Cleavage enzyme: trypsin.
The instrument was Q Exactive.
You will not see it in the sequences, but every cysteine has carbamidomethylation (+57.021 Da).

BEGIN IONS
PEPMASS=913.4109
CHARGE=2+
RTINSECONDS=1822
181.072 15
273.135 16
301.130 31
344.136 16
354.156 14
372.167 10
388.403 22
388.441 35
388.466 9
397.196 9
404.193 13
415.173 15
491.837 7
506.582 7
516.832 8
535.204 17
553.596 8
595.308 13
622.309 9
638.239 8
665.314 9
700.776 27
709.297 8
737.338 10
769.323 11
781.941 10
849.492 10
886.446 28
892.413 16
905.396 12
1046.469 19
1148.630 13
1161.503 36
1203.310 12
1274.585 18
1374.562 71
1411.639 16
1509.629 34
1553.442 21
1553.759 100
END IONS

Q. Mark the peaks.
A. 1161.50: y(10); 886.45: y(8); 1046.47: y(9); 1274.59: y(11); 1411.64: y(12); 344.14: b(2); 181.07: b(1); 415.17: b(3); 595.31: y(5); 372.17: int YAH; 665.31: b(5); 709.30: b(12)^2+

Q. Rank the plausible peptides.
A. [Carbamyl]-HYAHIDCPGHADYVK (confidence 0.85)

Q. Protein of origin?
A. Elongation factor Tu (tufA, A0A0B7GXP9, Treponema phagedenis), residues 76 to 90 (not unique: other genes encoding it, 2).